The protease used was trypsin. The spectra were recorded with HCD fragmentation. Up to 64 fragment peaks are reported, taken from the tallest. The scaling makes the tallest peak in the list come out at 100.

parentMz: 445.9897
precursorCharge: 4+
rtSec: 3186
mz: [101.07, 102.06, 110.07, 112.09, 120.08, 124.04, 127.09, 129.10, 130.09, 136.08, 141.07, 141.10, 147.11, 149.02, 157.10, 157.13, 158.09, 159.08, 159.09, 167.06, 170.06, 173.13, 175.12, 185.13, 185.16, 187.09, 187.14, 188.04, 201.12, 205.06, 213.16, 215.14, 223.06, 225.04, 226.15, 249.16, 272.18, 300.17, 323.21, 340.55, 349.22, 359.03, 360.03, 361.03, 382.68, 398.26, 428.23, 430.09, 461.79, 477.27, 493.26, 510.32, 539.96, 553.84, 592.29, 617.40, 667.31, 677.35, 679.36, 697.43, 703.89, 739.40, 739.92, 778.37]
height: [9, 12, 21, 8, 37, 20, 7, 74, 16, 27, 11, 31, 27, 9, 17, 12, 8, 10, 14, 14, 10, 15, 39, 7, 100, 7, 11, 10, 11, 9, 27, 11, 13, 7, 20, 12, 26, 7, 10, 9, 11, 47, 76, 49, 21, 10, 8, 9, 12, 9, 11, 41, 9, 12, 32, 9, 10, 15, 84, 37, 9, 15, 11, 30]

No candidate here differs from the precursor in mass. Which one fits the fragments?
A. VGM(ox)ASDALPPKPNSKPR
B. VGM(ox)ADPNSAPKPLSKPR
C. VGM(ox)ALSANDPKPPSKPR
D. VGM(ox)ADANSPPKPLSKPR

Chosen: D (VGM(ox)ADANSPPKPLSKPR).

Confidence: 99%
Annotated peaks:
175.12  y1
272.18  y2
697.43  y6
349.22  y6 2+
461.79  y8 2+
510.32  y9 2+
340.55  y9 3+
553.84  y10 2+
703.89  y13 2+
739.40  y14 2+
157.10  b2
158.09  y1-NH3
129.10  a2
323.21  internal-PPK
112.09  R-NH3 immonium